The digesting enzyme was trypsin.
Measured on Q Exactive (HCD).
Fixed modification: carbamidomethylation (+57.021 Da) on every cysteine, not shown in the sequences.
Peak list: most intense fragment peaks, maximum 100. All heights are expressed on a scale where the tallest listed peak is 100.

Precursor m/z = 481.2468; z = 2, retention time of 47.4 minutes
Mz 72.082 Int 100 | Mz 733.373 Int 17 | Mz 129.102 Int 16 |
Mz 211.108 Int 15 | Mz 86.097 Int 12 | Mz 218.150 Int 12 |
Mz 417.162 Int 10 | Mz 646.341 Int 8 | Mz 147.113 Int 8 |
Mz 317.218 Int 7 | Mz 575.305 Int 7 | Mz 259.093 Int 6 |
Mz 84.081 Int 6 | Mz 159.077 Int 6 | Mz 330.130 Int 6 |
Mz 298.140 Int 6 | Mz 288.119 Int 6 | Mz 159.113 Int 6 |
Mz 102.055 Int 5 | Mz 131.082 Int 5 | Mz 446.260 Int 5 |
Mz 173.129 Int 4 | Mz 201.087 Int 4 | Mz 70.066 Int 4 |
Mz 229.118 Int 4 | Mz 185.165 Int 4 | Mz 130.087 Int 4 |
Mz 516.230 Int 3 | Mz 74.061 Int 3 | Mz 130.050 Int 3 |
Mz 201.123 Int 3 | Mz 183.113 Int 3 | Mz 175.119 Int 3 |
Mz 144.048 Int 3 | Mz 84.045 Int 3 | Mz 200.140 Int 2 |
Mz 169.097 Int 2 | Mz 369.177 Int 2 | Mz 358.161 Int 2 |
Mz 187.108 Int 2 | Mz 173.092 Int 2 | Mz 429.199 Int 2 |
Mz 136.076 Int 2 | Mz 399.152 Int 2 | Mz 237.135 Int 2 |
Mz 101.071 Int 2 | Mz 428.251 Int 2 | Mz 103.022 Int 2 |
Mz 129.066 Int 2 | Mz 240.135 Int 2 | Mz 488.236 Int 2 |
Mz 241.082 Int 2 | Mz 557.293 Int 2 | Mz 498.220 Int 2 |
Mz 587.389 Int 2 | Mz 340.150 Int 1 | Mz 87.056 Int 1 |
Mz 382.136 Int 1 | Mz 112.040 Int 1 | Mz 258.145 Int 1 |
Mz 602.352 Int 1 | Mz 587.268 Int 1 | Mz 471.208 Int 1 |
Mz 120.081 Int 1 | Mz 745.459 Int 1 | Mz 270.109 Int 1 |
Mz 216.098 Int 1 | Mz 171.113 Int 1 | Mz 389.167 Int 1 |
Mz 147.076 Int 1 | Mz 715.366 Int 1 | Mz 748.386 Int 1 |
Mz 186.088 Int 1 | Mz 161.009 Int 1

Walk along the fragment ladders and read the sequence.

The neutral mass calculated from the precursor m/z 481.2468 and charge 2+ is 960.479 Da.

From a start of water plus a proton (19.018), the y ions read from the C-terminal end:
y1 147.113: +128.095 = K
y2 218.150: +71.037 = A
y3 317.218: +99.068 = V
y4 446.260: +129.042 = E
y5 575.305: +129.045 = E
y6 646.341: +71.036 = A
y7 733.373: +87.032 = S
Step from the final y ion to the whole peptide (MH+): 228.11 = a gap that could be D + L/I, or E + V

The b-ion series, read from the N-terminus, with a start of 1.007 (one proton):
b1 130.050: +129.043 = maybe E
b2 229.118: +99.068 = V
b? 516.230: +287.112 = a gap that could be T + W

What the steps support is <gap 129.043>VSAEEVAK; they leave the rest open.

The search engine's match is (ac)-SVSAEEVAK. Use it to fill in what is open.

(ac)-S accounts for the 129.043 gap (calc. 129.043).
Total: 960.476 Da calculated, 960.479 Da from the precursor.

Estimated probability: 0.99
Peak identities: 72.082 (immonium V); 84.045 (immonium E-H2O); 84.081 (immonium K-NH3); 102.055 (a1); 129.102 (y1-H2O); 130.050 (b1); 130.087 (y1-NH3); 131.082 (int(SA-CO)); 147.113 (y1); 159.077 (int(SA)); 159.113 (int(VS-CO)); 169.097 (int(VS-H2O)); 171.113 (int(VA)); 173.092 (int(AE-CO)); 187.108 (int(VS)); 200.140 (y2-H2O); 201.087 (int(AE)); 201.123 (a2); 211.108 (b2-H2O); 218.150 (y2); 229.118 (b2); 240.135 (int(VSA-H2O)); 241.082 (int(EE-H2O)); 258.145 (int(VSA)); 259.093 (int(EE)); 270.109 (int(SAE-H2O)); 288.119 (int(SAE)); 298.140 (b3-H2O); 317.218 (y3); 330.130 (int(AEE)); 340.150 (int(EEV-H2O)); 358.161 (int(EEV)); 369.177 (b4-H2O); 417.162 (int(SAEE)); 428.251 (y4-H2O); 429.199 (int(AEEV)); 446.260 (y4); 488.236 (a5); 498.220 (b5-H2O); 516.230 (b5); 557.293 (y5-H2O); 575.305 (y5); 646.341 (y6); 715.366 (y7-H2O); 733.373 (y7)